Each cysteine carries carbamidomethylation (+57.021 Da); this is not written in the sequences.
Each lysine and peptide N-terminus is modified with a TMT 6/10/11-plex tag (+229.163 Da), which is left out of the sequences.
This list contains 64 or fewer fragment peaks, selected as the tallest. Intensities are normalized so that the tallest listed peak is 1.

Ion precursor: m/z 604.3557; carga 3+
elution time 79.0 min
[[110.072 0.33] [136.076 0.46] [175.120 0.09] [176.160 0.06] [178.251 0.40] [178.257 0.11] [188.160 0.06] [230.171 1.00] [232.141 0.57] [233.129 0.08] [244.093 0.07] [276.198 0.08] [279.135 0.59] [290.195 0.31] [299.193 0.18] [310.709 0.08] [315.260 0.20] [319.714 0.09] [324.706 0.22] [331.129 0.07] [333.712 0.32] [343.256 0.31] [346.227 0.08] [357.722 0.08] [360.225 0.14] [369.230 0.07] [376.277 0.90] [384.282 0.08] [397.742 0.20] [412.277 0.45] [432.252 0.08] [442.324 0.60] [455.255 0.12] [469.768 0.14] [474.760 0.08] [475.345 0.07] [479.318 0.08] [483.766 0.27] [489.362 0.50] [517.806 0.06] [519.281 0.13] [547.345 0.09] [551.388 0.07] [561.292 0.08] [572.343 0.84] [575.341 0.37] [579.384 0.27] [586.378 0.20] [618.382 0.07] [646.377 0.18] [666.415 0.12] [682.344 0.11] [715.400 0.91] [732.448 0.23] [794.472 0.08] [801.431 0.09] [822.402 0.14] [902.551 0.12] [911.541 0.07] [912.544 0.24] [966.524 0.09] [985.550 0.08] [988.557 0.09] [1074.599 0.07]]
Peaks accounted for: 376.28 -> y_1, 489.36 -> y_2, 732.45 -> y_4, 902.55 -> y_6, 1074.60 -> y_8, 343.26 -> b_1, 442.32 -> b_2, 579.38 -> b_3, 290.20 -> b_3++, 666.42 -> b_4, 333.71 -> b_4++, 369.23 -> b_5++, 794.47 -> b_6, 397.74 -> b_6++, 455.26 -> b_7++, 966.52 -> b_8, 483.77 -> b_8++, 586.38 -> y_3-H2O, 357.72 -> y_4-H2O++, 324.71 -> b_4-H2O++, 360.23 -> b_5-H2O++, 474.76 -> b_8-H2O++, 315.26 -> a_1, 551.39 -> a_3, 244.09 -> int. QD, 331.13 -> int. SAGN[+0.9840], 110.07 -> imm(H), 230.17 -> tag ion
Call: LVHSAGN[+0.9840]GLQDIK (99%)
Modified residues: deamidation on N7
Monoisotopic mass: 1810.0354 Da
Precursor mass error: +5.4 ppm
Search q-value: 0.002
Organism: Desulfitobacterium hafniense

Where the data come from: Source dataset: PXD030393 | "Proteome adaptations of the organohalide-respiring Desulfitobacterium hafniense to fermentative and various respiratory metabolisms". Sample origin: Desulfitobacterium hafniense DCB-2. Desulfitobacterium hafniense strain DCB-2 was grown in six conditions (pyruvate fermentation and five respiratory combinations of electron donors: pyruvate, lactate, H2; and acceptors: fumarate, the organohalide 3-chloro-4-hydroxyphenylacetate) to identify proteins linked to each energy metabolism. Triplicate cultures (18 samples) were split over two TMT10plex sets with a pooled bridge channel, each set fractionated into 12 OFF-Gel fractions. Conditions of this sample: strain: DCB-2; material: cells; extract: OFF-Gel peptide fraction; fraction: 04. The digest was prepared with trypsin. Acquisition: HCD on Orbitrap Fusion Lumos.